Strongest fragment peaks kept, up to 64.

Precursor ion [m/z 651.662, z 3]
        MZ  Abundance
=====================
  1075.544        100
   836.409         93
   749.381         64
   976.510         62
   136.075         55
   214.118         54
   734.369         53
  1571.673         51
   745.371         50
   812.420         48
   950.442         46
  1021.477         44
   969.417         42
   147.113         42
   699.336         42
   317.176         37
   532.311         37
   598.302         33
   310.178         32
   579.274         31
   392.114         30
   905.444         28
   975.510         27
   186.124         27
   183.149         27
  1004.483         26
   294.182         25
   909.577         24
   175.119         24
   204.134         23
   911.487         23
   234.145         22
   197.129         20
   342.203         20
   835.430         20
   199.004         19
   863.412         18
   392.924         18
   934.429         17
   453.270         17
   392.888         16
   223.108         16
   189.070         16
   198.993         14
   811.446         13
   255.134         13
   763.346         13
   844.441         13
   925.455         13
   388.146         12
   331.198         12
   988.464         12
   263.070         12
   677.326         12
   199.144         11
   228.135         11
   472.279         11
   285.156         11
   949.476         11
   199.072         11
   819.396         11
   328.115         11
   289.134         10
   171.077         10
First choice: IPPNFSYANISGLSTESR
P(correct): 0.90
Modifications: none | Molecular formula: C86H133N23O29 | Source protein: tRNA uridine 5-carboxymethylaminomethyl modification enzyme MnmG (mnmG, A0A0B7H0N6) | Protein positions: 579-596 | Measured neutral mass: 1951.964 Da
Peak labels: y1+ 175.12, y5+ 579.27, y7+ 749.38, y8+ 836.41, b7+ 819.40, b9+ 1004.48, y16-NH3++ 863.41, a2+ 183.15, imm Y 136.08

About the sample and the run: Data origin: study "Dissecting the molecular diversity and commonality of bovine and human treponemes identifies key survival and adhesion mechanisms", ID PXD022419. For digestion, trypsin was used. Data acquired on Q Exactive.